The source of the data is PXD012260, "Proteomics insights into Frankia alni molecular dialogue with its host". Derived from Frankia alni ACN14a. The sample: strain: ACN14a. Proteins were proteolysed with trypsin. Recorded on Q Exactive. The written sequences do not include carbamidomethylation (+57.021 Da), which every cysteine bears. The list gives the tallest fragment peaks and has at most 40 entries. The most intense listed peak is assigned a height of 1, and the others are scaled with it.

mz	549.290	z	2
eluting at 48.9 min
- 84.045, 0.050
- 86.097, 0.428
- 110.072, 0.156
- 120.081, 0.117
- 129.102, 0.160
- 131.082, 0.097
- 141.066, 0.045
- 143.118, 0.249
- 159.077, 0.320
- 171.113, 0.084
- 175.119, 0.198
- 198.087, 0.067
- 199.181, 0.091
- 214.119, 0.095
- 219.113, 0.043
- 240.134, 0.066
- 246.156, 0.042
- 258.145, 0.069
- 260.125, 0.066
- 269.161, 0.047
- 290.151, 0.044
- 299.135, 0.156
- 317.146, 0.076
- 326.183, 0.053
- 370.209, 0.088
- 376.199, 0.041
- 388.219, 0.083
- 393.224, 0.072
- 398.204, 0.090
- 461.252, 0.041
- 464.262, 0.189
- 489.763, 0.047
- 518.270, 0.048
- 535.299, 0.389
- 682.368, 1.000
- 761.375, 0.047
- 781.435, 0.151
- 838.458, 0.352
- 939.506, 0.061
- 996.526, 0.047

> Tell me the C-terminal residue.
That is arginine (R).

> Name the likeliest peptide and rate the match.
TGTGVFAAFAR
Posterior probability: 0.99

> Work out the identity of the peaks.
120.08: imm F
131.08: a2
141.07: b2-H2O
159.08: b2
175.12: y1
219.11: int. FA
240.13: int. TGV-H2O
246.16: y2
258.15: int. TGV
260.13: b3
290.15: int. FAA
299.14: b4-H2O
317.15: b4
376.20: y3-NH3
393.22: y3
398.20: b5-H2O
461.25: y9-H2O²⁺
464.26: y4
489.76: y10-H2O²⁺
518.27: y5-NH3
535.30: y5
682.37: y6
781.44: y7
838.46: y8
939.51: y9
996.53: y10

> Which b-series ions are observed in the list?
b2, b3 and b4.

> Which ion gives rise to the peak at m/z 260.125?
The signal at m/z 260.125 is annotated b3: the first 3 residues (TGT), charge 1+.

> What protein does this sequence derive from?
Peptidase (FRAAL6598, Q0RBG5), residues 166 to 176.